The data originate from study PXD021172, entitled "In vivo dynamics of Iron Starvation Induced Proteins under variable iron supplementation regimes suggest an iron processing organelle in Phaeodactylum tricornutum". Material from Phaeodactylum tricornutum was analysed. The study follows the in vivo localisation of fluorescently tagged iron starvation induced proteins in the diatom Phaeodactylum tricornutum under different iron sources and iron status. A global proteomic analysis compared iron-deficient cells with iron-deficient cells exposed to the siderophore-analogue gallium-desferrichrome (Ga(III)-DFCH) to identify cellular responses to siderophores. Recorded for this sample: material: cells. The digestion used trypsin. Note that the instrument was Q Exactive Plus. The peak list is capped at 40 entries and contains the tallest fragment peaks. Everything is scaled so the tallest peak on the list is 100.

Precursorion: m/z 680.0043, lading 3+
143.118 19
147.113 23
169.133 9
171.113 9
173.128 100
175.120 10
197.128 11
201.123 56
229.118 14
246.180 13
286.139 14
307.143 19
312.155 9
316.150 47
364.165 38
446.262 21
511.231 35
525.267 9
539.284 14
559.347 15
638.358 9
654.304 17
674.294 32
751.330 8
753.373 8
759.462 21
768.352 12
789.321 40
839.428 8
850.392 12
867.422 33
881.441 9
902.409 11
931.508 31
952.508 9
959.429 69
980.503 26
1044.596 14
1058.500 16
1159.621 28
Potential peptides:
* VPVDNLDGGIVGLDYFGC(+57.02)K (0.99)
Molecular formula: C91H140N22O29S | Calculated monoisotopic mass: 2036.9877 Da | Precursor mass error: +1.6 ppm | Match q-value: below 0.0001 | From protein: ribose-phosphate diphosphokinase (PTTT1_LOCUS5189, A0A8J9X026) | Protein's organism: Phaeodactylum tricornutum | Observed mass: 2036.991 Da | Stretches of unproven order: V1-P2, V3-N5
Matched peaks:
internal-GI-CO 143.118
y1 147.113
a2 169.133
internal-GI 171.113
b2 197.128
internal-LD-CO 201.123
internal-LD 229.118
internal-LDG 286.139
y2 307.143
internal-PVD 312.155
y3 364.165
y4 511.231
b5 525.267
internal-PVDNL 539.284
b6 638.358
y5 674.294
b7 753.373
y6 789.321
a9 839.428
b9-NH3 850.392
b9 867.422
y7 902.409
a10 952.508
y8 959.429
b10 980.503
y9 1058.500